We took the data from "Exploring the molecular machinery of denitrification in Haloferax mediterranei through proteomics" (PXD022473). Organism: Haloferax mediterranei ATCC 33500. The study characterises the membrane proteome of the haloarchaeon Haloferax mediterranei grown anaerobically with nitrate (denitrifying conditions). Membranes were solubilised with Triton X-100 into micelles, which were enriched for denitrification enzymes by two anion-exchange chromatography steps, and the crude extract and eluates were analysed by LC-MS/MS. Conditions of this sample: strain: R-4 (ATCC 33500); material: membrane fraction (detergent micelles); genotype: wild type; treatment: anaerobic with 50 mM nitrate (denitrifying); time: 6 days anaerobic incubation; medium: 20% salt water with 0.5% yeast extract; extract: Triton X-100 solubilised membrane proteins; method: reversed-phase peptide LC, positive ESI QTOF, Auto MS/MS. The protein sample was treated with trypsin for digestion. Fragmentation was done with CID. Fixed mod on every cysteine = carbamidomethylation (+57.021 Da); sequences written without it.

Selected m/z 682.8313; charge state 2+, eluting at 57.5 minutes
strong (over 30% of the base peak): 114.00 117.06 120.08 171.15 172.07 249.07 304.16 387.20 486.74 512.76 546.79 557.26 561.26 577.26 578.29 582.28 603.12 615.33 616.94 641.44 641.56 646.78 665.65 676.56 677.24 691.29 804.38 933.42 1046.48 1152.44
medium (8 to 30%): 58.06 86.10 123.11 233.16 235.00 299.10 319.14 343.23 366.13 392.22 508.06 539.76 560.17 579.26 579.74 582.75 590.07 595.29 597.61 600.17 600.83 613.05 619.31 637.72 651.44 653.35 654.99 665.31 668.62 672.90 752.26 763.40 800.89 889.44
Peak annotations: 304.16 y2 +ER, 577.26 y5 +ASD, 691.29 y6 +N, 804.38 y7 +L, 933.42 y8 +E, 172.07 b2 +GN, 319.14 b3 +F, 561.26 b5 +LE, 86.10 imm. L/I, 120.08 imm. F
Candidates, best first:
- GNFLELNASDER (prob. 99%)
Modified residues: none | Formula: C57H89N17O22 | Mass error: +8.2 ppm | Intensity explained: 24% | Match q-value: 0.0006 | Observed mass: 1363.648 Da | Order not fixed by the main ion series: G1-N2, A8-D10, E11-R12